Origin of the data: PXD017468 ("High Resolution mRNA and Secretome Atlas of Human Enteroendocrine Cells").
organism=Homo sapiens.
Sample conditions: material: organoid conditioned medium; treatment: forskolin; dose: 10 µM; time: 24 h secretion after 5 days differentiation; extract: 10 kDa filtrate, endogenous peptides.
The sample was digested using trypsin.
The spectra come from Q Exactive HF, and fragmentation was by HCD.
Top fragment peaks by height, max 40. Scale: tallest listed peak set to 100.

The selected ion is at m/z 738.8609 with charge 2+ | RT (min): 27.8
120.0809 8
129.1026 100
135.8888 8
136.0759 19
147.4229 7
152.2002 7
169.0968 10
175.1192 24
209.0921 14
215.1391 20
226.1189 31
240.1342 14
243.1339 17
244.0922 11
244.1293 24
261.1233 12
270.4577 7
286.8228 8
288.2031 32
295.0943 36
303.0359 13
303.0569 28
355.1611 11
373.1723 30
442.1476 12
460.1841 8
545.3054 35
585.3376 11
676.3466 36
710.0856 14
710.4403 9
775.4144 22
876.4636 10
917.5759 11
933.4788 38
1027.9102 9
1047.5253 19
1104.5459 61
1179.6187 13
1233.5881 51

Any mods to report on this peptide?
No modifications to list.

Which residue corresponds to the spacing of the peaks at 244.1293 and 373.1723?
The spacing of 129.0430 matches glutamate (E), whose residue mass is 129.0426.

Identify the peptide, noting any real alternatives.
#1 DKEGNGTVMGAEIR [99%]

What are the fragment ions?
y1 at 175.1192 | y2 at 288.2031 | y5 at 545.3054 | y6 at 676.3466 | y7 at 775.4144 | y8 at 876.4636 | y9 at 933.4788 | y10 at 1047.5253 | y11 at 1104.5459 | y12 at 1233.5881 | b2 at 244.1293 | b3 at 373.1723 | b2-H2O at 226.1189 | b3-H2O at 355.1611 | EI-CO internal at 215.1391 | EI internal at 243.1339

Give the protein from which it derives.
Myosin light polypeptide 6 (MYL6, P60660), residues 97 to 110 (not unique: other genes encoding it, 2).

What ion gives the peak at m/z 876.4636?
The peak at m/z 876.4636 comes from y8, that is, the last 8 residues (TVMGAEIR), charge 1+.